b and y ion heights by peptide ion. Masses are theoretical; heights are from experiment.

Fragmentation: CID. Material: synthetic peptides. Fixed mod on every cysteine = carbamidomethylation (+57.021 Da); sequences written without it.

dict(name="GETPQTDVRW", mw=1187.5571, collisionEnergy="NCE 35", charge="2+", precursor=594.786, msms=[(187.071,17,"b2"),(205.097,23,"y1"),(288.119,79,"b3"),(338.674,1,"y5^2+"),(361.198,163,"y2"),(385.172,1,"b4"),(402.704,7,"y6^2+"),(451.230,999,"y7^2+"),(460.267,92,"y3"),(492.741,220,"b9^2+"),(501.754,542,"y8^2+"),(513.230,20,"b5"),(566.275,3,"y9^2+"),(575.294,44,"y4"),(614.278,16,"b6"),(676.341,77,"y5"),(729.305,29,"b7"),(804.400,25,"y6"),(828.373,89,"b8"),(901.453,269,"y7"),(984.474,83,"b9"),(1002.500,39,"y8")])

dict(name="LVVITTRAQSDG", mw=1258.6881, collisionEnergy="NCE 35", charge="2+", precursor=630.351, msms=[(191.066,22,"y2"),(213.160,219,"b2"),(278.098,289,"y3"),(312.228,270,"b3"),(317.151,1,"y6^2+"),(392.258,4,"b7^2+"),(406.157,142,"y4"),(418.199,5,"y8^2+"),(425.312,160,"b4"),(474.741,23,"y9^2+"),(477.194,215,"y5"),(491.806,198,"b9^2+"),(524.275,200,"y10^2+"),(526.360,205,"b5"),(535.322,252,"b10^2+"),(573.809,7,"y11^2+"),(592.835,483,"b11^2+"),(633.295,1,"y6"),(734.343,300,"y7"),(783.509,427,"b7"),(835.390,637,"y8"),(854.546,411,"b8"),(948.474,400,"y9"),(982.604,999,"b9"),(1047.543,442,"y10"),(1069.636,92,"b10"),(1146.611,4,"y11")])

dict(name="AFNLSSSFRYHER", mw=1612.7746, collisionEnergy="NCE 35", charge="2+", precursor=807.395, msms=[(304.162,85,"y2"),(333.156,254,"b3"),(441.220,225,"y3"),(446.240,101,"b4"),(454.230,55,"y6^2+"),(497.746,67,"y7^2+"),(505.756,12,"b9^2+"),(533.272,94,"b5"),(541.262,96,"y8^2+"),(584.778,72,"y9^2+"),(587.288,66,"b10^2+"),(604.284,583,"y4"),(620.304,66,"b6"),(641.320,101,"y10^2+"),(655.817,94,"b11^2+"),(698.342,239,"y11^2+"),(707.336,43,"b7"),(720.339,249,"b12^2+"),(760.385,119,"y5"),(854.404,15,"b8"),(907.453,90,"y6"),(994.485,105,"y7"),(1010.505,373,"b9"),(1081.517,59,"y8"),(1168.549,70,"y9"),(1173.569,178,"b10"),(1281.633,14,"y10"),(1310.628,278,"b11"),(1395.676,39,"y11"),(1439.670,999,"b12")])

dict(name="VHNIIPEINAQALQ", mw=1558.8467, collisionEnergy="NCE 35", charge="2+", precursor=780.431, msms=[(237.135,13,"b2"),(260.160,58,"y2"),(331.198,37,"y3"),(351.178,30,"b3"),(402.224,5,"b7^2+"),(459.256,27,"y4"),(464.262,80,"b4"),(530.293,24,"y5"),(551.306,12,"b10^2+"),(577.346,733,"b5"),(615.336,56,"b11^2+"),(644.336,102,"y6"),(650.854,732,"b12^2+"),(674.398,28,"b6"),(707.396,787,"b13^2+"),(730.896,30,"y13^2+"),(757.420,143,"y7"),(803.441,47,"b7"),(886.463,20,"y8"),(916.525,188,"b8"),(983.516,999,"y9"),(1030.568,62,"b9"),(1096.600,70,"y10"),(1101.605,69,"b10"),(1209.684,8,"y11"),(1229.664,129,"b11"),(1300.701,169,"b12"),(1323.727,10,"y12"),(1413.785,208,"b13"),(1460.786,2,"y13")])

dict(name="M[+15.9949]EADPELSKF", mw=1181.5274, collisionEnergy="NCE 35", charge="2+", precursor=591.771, msms=[(166.086,3,"y1"),(277.085,250,"b2"),(294.181,132,"y2"),(312.174,9,"y5^2+"),(348.122,203,"b3"),(360.700,32,"y6^2+"),(381.213,297,"y3"),(418.213,8,"y7^2+"),(453.732,9,"y8^2+"),(463.149,644,"b4"),(494.297,148,"y4"),(509.232,144,"b9^2+"),(518.253,22,"y9^2+"),(560.202,791,"b5"),(623.340,28,"y5"),(689.245,108,"b6"),(720.393,999,"y6"),(802.329,407,"b7"),(835.420,358,"y7"),(889.361,410,"b8"),(906.457,447,"y8"),(1017.456,56,"b9"),(1035.499,39,"y9")])

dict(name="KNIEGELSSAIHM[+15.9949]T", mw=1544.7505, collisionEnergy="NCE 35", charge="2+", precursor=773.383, msms=[(243.145,29,"b2"),(267.101,71,"y2"),(356.229,59,"b3"),(404.160,290,"y3"),(436.230,14,"b8^2+"),(438.218,22,"y8^2+"),(485.272,90,"b4"),(515.264,20,"b10^2+"),(517.244,86,"y4"),(531.250,36,"y10^2+"),(542.293,48,"b5"),(588.281,91,"y5"),(640.336,697,"b12^2+"),(652.314,37,"y12^2+"),(671.336,163,"b6"),(675.313,169,"y6"),(709.335,112,"y13^2+"),(713.853,999,"b13^2+"),(762.345,279,"y7"),(784.420,122,"b7"),(871.452,132,"b8"),(875.429,203,"y8"),(958.484,99,"b9"),(1004.472,62,"y9"),(1029.521,182,"b10"),(1061.493,323,"y10"),(1142.605,642,"b11"),(1190.536,145,"y11"),(1279.664,190,"b12"),(1303.620,91,"y12"),(1417.663,112,"y13"),(1426.699,5,"b13")])

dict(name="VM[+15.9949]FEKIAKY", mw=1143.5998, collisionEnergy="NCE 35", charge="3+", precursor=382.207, msms=[(155.592,3,"y2^2+"),(182.081,142,"y1"),(191.110,2,"y3^2+"),(247.111,310,"b2"),(247.652,310,"y4^2+"),(310.176,51,"y2"),(311.700,106,"y5^2+"),(326.162,43,"b5^2+"),(376.221,157,"y6^2+"),(394.180,39,"b3"),(418.223,4,"b7^2+"),(449.755,878,"y7^2+"),(482.270,84,"b8^2+"),(494.297,148,"y4"),(523.222,999,"b4"),(523.273,999,"y8^2+"),(622.392,30,"y5"),(651.317,64,"b5"),(751.435,10,"y6"),(764.401,6,"b6"),(835.438,15,"b7"),(898.503,1,"y7")])

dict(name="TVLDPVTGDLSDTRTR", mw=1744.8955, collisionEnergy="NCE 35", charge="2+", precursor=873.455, msms=[(276.167,4,"y2"),(314.207,2,"b3"),(429.234,4,"b4"),(432.268,1,"y3"),(482.246,1,"y8^2+"),(510.757,3,"y9^2+"),(526.287,3,"b5"),(533.315,83,"y4"),(561.281,12,"y10^2+"),(610.815,3,"y11^2+"),(625.356,7,"b6"),(648.342,3,"y5"),(659.341,999,"y12^2+"),(716.855,9,"y13^2+"),(726.403,7,"b7"),(735.374,5,"y6"),(773.397,10,"y14^2+"),(783.425,5,"b8"),(786.399,16,"b15^2+"),(848.458,72,"y7"),(898.452,23,"b9"),(963.485,4,"y8"),(1011.536,6,"b10"),(1020.507,4,"y9"),(1098.568,3,"b11"),(1121.555,5,"y10"),(1213.595,21,"b12"),(1220.623,2,"y11"),(1314.642,1,"b13"),(1317.676,4,"y12"),(1432.703,1,"y13"),(1470.743,2,"b14"),(1545.787,1,"y14"),(1571.791,3,"b15")])

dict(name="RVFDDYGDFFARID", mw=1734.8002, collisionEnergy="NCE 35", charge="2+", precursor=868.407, msms=[(256.177,3,"b2"),(403.230,53,"y3"),(403.245,53,"b3"),(442.219,4,"y7^2+"),(474.267,14,"y4"),(518.272,657,"b4"),(552.261,7,"y9^2+"),(558.243,2,"b9^2+"),(621.336,41,"y5"),(633.299,756,"b5"),(667.288,14,"y11^2+"),(667.296,14,"b11^2+"),(745.347,766,"b12^2+"),(768.404,999,"y6"),(790.357,35,"y13^2+"),(796.362,41,"b6"),(801.889,413,"b13^2+"),(853.384,41,"b7"),(883.431,18,"y7"),(940.452,45,"y8"),(968.411,802,"b8"),(1103.516,816,"y9"),(1115.479,99,"b9"),(1218.543,610,"y10"),(1262.548,48,"b10"),(1333.570,90,"y11"),(1333.585,90,"b11"),(1480.638,33,"y12"),(1489.686,1,"b12"),(1579.706,27,"y13")])

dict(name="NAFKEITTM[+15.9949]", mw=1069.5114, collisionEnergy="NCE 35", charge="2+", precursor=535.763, msms=[(166.053,407,"y1"),(186.087,247,"b2"),(231.129,35,"b4^2+"),(267.101,297,"y2"),(333.156,339,"b3"),(352.192,74,"b6^2+"),(368.149,587,"y3"),(443.223,224,"y7^2+"),(453.240,520,"b8^2+"),(461.251,955,"b4"),(478.742,499,"y8^2+"),(481.233,202,"y4"),(590.293,60,"b5"),(610.275,135,"y5"),(703.377,741,"b6"),(738.370,518,"y6"),(804.425,310,"b7"),(885.439,999,"y7"),(905.473,547,"b8"),(956.476,15,"y8")])

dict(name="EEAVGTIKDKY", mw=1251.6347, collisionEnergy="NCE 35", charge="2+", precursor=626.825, msms=[(182.081,74,"y1"),(259.092,121,"b2"),(310.176,244,"y2"),(330.130,227,"b3"),(384.219,44,"y6^2+"),(412.729,83,"y7^2+"),(425.203,181,"y3"),(429.198,159,"b4"),(462.263,109,"y8^2+"),(472.240,56,"b9^2+"),(486.219,50,"b5"),(497.782,423,"y9^2+"),(536.288,932,"b10^2+"),(553.298,321,"y4"),(562.303,387,"y10^2+"),(587.267,154,"b6"),(666.382,184,"y5"),(700.351,48,"b7"),(767.430,159,"y6"),(824.451,999,"y7"),(828.446,22,"b8"),(923.520,215,"y8"),(943.473,275,"b9"),(994.557,175,"y9"),(1071.568,131,"b10"),(1123.599,2,"y10")])

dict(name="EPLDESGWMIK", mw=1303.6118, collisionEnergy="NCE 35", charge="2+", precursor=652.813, msms=[(227.103,8,"b2"),(260.197,117,"y2"),(340.187,10,"b3"),(361.189,5,"y6^2+"),(391.237,323,"y3"),(425.710,3,"y7^2+"),(455.214,18,"b4"),(483.223,13,"y8^2+"),(539.766,302,"y9^2+"),(577.317,120,"y4"),(584.256,22,"b5"),(588.292,28,"y10^2+"),(634.338,672,"y5"),(671.288,10,"b6"),(721.370,999,"y6"),(728.310,8,"b7"),(850.413,346,"y7"),(914.389,18,"b8"),(965.440,297,"y8"),(1045.430,13,"b9"),(1078.524,44,"y9"),(1158.514,29,"b10"),(1175.577,3,"y10")])

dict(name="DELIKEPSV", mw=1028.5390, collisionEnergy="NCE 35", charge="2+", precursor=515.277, msms=[(205.118,15,"y2"),(245.077,426,"b2"),(280.158,1,"y5^2+"),(300.174,1,"b5^2+"),(302.171,134,"y3"),(358.161,560,"b3"),(393.242,135,"y7^2+"),(413.221,19,"b7^2+"),(431.214,54,"y4"),(456.737,41,"b8^2+"),(457.763,6,"y8^2+"),(471.245,642,"b4"),(559.309,999,"y5"),(599.340,21,"b5"),(672.393,756,"y6"),(728.383,148,"b6"),(785.477,530,"y7"),(825.435,13,"b7"),(912.467,98,"b8"),(914.519,6,"y8")])